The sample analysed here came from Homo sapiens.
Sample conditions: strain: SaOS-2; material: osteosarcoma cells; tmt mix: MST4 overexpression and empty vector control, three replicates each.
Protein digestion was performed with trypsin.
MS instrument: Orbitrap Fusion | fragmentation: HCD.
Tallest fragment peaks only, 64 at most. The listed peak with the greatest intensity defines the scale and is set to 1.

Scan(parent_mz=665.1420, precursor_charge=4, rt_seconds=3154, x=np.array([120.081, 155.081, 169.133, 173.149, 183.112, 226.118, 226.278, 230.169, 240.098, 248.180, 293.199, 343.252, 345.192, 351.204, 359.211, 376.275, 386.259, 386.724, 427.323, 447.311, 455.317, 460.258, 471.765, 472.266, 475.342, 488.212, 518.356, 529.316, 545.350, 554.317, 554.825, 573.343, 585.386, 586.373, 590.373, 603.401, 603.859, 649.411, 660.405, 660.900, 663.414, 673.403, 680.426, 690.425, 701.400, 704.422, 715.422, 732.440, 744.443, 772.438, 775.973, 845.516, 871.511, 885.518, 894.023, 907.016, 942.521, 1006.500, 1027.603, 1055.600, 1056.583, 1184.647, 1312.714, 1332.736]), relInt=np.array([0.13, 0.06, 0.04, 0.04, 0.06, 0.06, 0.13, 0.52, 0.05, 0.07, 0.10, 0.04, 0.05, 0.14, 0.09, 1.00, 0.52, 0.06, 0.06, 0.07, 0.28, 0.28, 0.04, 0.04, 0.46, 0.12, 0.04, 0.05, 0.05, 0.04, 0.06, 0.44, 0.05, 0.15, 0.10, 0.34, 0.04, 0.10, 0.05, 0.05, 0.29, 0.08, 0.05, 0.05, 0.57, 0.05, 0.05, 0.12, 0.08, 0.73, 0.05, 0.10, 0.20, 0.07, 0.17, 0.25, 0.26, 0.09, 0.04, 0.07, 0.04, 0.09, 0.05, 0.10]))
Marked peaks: 120.081 [immonium F], 155.081 [internal-PG], 226.118 [internal-PGA], 230.169 [intact tag], 359.211 [b_1], 376.275 [y_1], 427.323 [internal-PK[+229.1629]-CO], 455.317 [internal-PK[+229.1629]], 460.258 [b_2], 472.266 [y_6-NH3^2+], 475.342 [y_2], 488.212 [internal-PGAFD], 545.350 [a_3], 554.317 [y_7^2+], 573.343 [b_3], 586.373 [y_3-NH3], 603.401 [y_3], 663.414 [b_8^2+], 673.403 [a_4], 680.426 [internal-PK[+229.1629]PGA], 701.400 [b_4], 715.422 [y_4-NH3], 732.440 [y_4], 744.443 [a_5], 772.438 [b_5], 775.973 [b_11^2+], 845.516 [y_5], 871.511 [b_6], 885.518 [y_12-NH3^2+], 894.023 [y_12^2+], 907.016 [b_13^2+], 1332.736 [y_10]
ID: [+229.1629]-ETLQAVPK[+229.1629]PGAFDLEQVK[+229.1629]
Confidence in the match: 99%
Alternatives: n/a
Formula: C113[13C]12H204N25[15N]3O34
Mass error: -0.7 ppm
Matched intensity: 72%
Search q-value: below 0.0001
Observed mass: 2656.539 Da
Order taken from the database: P7-K8, P9-A11, F12-D13